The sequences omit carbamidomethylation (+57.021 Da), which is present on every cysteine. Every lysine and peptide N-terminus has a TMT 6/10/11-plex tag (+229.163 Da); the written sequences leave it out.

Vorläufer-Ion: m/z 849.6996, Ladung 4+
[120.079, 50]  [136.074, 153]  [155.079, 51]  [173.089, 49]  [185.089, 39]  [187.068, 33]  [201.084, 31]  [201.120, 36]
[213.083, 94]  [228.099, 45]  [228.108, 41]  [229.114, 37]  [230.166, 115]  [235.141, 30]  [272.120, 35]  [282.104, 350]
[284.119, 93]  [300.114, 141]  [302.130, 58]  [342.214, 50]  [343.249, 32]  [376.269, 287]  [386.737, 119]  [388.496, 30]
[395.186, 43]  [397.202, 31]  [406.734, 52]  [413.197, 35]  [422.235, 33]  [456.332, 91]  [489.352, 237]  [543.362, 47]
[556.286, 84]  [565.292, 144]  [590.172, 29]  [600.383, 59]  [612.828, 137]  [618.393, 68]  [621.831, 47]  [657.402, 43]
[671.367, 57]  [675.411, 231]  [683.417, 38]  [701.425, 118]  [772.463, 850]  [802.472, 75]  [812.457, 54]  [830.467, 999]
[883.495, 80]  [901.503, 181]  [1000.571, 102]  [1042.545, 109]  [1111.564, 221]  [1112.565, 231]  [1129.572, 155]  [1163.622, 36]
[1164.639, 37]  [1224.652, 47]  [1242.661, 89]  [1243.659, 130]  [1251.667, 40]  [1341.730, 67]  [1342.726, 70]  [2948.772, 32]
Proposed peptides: {"LISGTEPDSLVLGSVTAEFSYVEPGELK": "99%"}
Molecular formula: C148[13C]8H249N31[15N]2O50
Calculated mass: 3394.8165 Da
Error: -13.9 ppm
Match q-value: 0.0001
From protein: C2 domain-containing protein 2 (C2cd2, E9Q3C1)
Residues: 359-386
Species: Mus musculus
Precursor neutral mass: 3394.769 Da
Residues whose order the peaks leave open: P7-D8, L12-S20
Annotation: 830.467 -> b6 | 772.463 -> y5 | 282.104 -> PDS-H2O internal | 376.269 -> y1 | 489.352 -> y2 | 675.411 -> y4 | 1112.565 -> b9-H2O isotope | 1111.564 -> b9-H2O | 901.503 -> y6 | 1129.572 -> b9 | 136.074 -> Imm-Y | 300.114 -> PDS internal | 1243.659 -> b10 isotope | 386.737 -> y5++ | 701.425 -> b5 | 230.166 -> intact tag | 1042.545 -> b8 | 1000.571 -> y7 | 213.083 -> PD internal | 284.119 -> EPG internal | 456.332 -> b2 | 1242.661 -> b10 | 883.495 -> y6-H2O | 802.472 -> a6 | 1342.726 -> b11 isotope | 618.393 -> y3 | 1341.730 -> b11 | 600.383 -> b4 | 302.130 -> TAE internal | 812.457 -> b6-H2O | 155.079 -> PG internal | 120.079 -> Imm-F | 173.089 -> TA internal | 1224.652 -> b10-H2O | 543.362 -> b3 | 657.402 -> y4-H2O | 185.089 -> PD-CO internal | 683.417 -> b5-H2O | 229.114 -> VE internal | 1163.622 -> y8 | 201.120 -> IS internal | 413.197 -> PDSL internal | 187.068 -> GE internal | 343.249 -> b1 | 201.084 -> AE internal | 397.202 -> PGEL internal

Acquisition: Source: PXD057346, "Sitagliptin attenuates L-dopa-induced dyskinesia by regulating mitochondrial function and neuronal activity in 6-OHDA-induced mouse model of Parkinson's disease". Biological source: Mus musculus. Conditions of this sample: run type: fraction series; material: striatum; mixed conditions: vehicle + L-dopa and sitagliptin + L-dopa; fraction: fraction 01. Protease used: trypsin. The peptide ions were fragmented by HCD; the mass spectrometer was Orbitrap Exploris 240.